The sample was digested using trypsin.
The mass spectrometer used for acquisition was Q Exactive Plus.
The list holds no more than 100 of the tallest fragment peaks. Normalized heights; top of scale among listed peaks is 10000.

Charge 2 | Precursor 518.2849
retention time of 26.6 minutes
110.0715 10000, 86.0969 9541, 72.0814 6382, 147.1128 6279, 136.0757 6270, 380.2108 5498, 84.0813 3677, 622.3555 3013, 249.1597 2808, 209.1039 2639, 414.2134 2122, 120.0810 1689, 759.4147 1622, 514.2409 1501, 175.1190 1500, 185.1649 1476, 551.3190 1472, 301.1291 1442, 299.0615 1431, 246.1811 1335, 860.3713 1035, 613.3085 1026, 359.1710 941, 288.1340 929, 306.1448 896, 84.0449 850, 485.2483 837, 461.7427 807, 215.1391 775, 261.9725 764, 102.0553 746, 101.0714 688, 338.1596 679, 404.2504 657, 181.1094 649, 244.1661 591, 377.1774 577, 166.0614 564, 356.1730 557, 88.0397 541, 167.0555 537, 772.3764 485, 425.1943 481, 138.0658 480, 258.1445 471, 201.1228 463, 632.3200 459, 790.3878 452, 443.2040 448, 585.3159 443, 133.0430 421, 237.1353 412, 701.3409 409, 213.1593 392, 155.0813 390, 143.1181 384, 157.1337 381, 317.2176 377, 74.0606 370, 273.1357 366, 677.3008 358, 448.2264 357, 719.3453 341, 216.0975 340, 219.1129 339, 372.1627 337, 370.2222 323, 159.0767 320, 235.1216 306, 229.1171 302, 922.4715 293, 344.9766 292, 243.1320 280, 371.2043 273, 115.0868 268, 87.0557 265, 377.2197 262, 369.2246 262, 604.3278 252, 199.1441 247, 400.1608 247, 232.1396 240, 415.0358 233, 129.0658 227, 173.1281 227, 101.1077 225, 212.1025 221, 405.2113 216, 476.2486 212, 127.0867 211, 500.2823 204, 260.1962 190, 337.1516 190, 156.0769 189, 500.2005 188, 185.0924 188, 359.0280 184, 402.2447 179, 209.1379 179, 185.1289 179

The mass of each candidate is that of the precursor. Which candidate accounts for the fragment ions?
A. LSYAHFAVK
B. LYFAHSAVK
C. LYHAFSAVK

Pick C, LYHAFSAVK. b and y ions matched in the spectrum: 8 for A, 11 for B and 16 for C.

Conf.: firm, 99%
Peaks accounted for: 147.1128 (y1), 246.1811 (y2), 317.2176 (y3), 404.2504 (y4), 551.3190 (y5), 622.3555 (y6), 759.4147 (y7), 380.2108 (y7 2+), 922.4715 (y8), 461.7427 (y8 2+), 414.2134 (b3), 485.2483 (b4), 243.1320 (b4 2+), 632.3200 (b5), 719.3453 (b6), 790.3878 (b7), 371.2043 (y7-H2O 2+), 701.3409 (b6-H2O), 772.3764 (b7-H2O), 249.1597 (a2), 604.3278 (a5), 159.0767 (internal SA), 181.1094 (internal HA-CO), 209.1039 (internal HA), 219.1129 (internal AF), 258.1445 (internal SAV), 273.1357 (internal YH-CO), 288.1340 (internal AFS-H2O), 301.1291 (internal YH), 306.1448 (internal AFS), 356.1730 (internal HAF), 405.2113 (internal FSAV), 443.2040 (internal HAFS), 72.0814 (imm. V), 84.0813 (imm. K-NH3), 86.0969 (imm. L/I), 101.1077 (imm. K), 110.0715 (imm. H), 120.0810 (imm. F), 136.0757 (imm. Y)